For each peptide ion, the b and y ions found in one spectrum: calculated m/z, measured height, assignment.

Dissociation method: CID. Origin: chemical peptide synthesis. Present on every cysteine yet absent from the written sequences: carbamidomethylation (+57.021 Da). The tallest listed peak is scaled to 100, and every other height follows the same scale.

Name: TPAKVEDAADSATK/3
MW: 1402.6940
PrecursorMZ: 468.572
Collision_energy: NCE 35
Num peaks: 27
199.108 6 b(2)
270.145 2 b(3)
296.650 4 y(6)^2+
313.679 4 b(6)^2+
319.198 2 y(3)
332.169 6 y(7)^2+
371.193 13 b(7)^2+
389.682 2 y(8)^2+
398.240 4 b(4)
406.230 39 y(4)
442.230 15 b(9)^2+
454.204 9 y(9)^2+
499.743 17 b(10)^2+
503.738 2 y(10)^2+
521.257 43 y(5)
543.259 6 b(11)^2+
567.786 7 y(11)^2+
592.294 44 y(6)
603.304 100 y(12)^2+
626.351 6 b(6)
629.302 2 b(13)^2+
651.830 80 y(13)^2+
663.331 13 y(7)
741.378 6 b(7)
778.358 9 y(8)
812.415 7 b(8)
1006.469 2 y(10)

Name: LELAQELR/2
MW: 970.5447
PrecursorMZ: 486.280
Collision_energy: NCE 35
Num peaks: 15
175.119 3 y(1)
243.134 51 b(2)
288.203 8 y(2)
356.218 14 b(3)
365.216 10 y(6)^2+
417.246 10 y(3)
427.255 8 b(4)
429.738 2 y(7)^2+
545.304 24 y(4)
555.314 4 b(5)
616.341 37 y(5)
684.356 4 b(6)
729.425 100 y(6)
797.440 4 b(7)
858.468 4 y(7)

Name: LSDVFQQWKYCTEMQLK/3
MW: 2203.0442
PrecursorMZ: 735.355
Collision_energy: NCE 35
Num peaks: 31
260.197 1 y(2)
316.150 7 b(3)
375.197 1 y(6)^2+
388.255 2 y(3)
415.219 6 b(4)
455.212 2 y(7)^2+
519.296 5 y(4)
536.744 3 y(8)^2+
562.287 5 b(5)
600.791 13 y(9)^2+
648.339 14 y(5)
690.346 6 b(6)
693.831 22 y(10)^2+
749.386 21 y(6)
757.860 17 y(11)^2+
778.864 2 b(12)^2+
818.404 6 b(7)
821.889 26 y(12)^2+
843.385 3 b(13)^2+
895.424 100 y(13)^2+
908.905 1 b(14)^2+
909.417 12 y(7)
944.958 22 y(14)^2+
972.935 2 b(15)^2+
1002.471 88 y(15)^2+
1004.484 8 b(8)
1029.477 7 b(16)^2+
1045.987 43 y(16)^2+
1072.480 11 y(8)
1132.579 3 b(9)
1295.642 3 b(10)